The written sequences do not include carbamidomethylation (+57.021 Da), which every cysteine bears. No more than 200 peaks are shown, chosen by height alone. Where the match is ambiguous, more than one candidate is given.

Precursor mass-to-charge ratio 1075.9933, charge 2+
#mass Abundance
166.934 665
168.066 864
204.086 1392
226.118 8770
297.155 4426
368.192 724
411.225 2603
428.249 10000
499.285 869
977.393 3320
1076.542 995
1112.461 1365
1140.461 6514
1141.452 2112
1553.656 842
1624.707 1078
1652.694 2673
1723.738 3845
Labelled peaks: 428.25: y4 | 499.29: y5 +A | 977.39: b7 | 1140.46: b8 +Y | 1553.66: b13 | 1652.69: b14 +V | 1723.74: b15 +A | 411.23: y4-NH3 | 1112.46: a8 | 1624.71: a14 | 226.12: int(PQ) | 297.16: int(APQ) | 368.19: int(APQA)
Candidates:
* FCQEFQHYPAMGGVAPQAL (confidence 90%)
Elemental formula: C97H139N25O27S2 | Calculated monoisotopic mass: 2149.9714 Da | Precursor error: +0.3 ppm | Intensity explained: 89% | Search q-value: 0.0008

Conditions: The proteins underwent trypsin digestion. Acquisition instrument: Q Exactive Plus.